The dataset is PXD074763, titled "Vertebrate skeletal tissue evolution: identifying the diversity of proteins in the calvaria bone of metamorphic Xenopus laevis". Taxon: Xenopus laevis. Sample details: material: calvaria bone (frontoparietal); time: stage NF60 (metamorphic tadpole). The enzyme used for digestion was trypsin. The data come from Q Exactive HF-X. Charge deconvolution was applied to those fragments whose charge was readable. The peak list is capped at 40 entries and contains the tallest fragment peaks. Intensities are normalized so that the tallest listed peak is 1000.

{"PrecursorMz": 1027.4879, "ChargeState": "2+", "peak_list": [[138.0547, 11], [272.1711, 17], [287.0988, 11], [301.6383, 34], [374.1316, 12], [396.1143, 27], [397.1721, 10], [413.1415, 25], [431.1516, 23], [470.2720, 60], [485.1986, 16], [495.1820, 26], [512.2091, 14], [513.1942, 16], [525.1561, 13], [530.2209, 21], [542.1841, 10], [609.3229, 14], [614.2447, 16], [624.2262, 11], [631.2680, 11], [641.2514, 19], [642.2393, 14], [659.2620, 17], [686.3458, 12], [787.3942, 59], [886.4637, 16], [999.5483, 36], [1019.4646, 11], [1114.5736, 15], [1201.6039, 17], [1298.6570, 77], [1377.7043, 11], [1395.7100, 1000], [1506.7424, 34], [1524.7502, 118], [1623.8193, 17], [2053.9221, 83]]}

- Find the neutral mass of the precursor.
  2052.961 Da, from (m/z − 1.00728) × 2.

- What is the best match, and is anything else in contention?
  GSGNDVEPPSDLVTSEPTPR (prob. 99%)

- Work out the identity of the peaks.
  y2	272.1711
y4	470.2720
y6	686.3458
y7	787.3942
y8	886.4637
y9	999.5483
y10	1114.5736
y11	1201.6039
y12	1298.6570
y13	1395.7100
y14	1524.7502
y15	1623.8193
b5	431.1516
b6	530.2209
b7	659.2620
y13-H2O	1377.7043
y14-H2O	1506.7424
b5-H2O	413.1415
b6-H2O	512.2091
b6-NH3	513.1942
b7-H2O	641.2514
b7-NH3	642.2393
a7	631.2680
GND internal	287.0988
SGND internal	374.1316
PPSD internal	397.1721
PPSDLV internal	609.3229

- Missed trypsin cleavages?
  The peptide contains none.